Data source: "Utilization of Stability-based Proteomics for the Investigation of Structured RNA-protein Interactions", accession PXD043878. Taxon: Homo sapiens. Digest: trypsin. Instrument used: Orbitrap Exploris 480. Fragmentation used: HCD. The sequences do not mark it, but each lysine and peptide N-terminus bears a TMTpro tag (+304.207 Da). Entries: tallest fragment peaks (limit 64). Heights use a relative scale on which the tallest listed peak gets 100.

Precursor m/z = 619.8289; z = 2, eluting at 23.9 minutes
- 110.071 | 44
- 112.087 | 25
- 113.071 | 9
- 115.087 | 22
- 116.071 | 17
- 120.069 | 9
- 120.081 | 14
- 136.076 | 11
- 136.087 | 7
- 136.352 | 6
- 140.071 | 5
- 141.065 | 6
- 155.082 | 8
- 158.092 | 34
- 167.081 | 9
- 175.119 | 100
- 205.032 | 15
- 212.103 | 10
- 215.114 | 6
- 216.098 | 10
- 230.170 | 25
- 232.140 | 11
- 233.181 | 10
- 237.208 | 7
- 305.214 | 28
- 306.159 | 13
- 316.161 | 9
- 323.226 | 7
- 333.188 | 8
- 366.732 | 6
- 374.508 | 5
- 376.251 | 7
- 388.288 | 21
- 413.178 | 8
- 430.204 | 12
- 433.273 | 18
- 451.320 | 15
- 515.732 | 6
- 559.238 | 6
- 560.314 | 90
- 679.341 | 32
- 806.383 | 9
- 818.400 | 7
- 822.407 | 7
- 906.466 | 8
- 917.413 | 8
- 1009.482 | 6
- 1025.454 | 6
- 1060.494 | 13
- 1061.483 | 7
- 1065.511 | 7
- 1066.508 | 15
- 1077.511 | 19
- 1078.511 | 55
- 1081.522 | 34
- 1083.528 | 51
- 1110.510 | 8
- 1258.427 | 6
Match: QMDLNTGR
Chance of being right: 0.99
Also possible: none found
Calculated monoisotopic mass: 1237.6410 Da
Precursor error: +1.8 ppm
Bonds covered: 5 of 7
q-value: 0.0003
Source protein: Ribosome biogenesis protein BMS1 homolog (BMS1, Q14692)
Taxon: Homo sapiens
Neutral mass: 1237.643 Da
Order not fixed by the main ion series: M2-D3, L4-N5
Identified fragments: 112.087: immonium R-NH3, 158.092: y1-NH3, 175.119: y1, 215.114: y2-NH3, 232.140: y2, 305.214: whole tag, 316.161: y3-NH3, 333.188: y3, 430.204: y4-NH3, 433.273: b1, 560.314: y5, 679.341: b3, 806.383: y7, 906.466: b5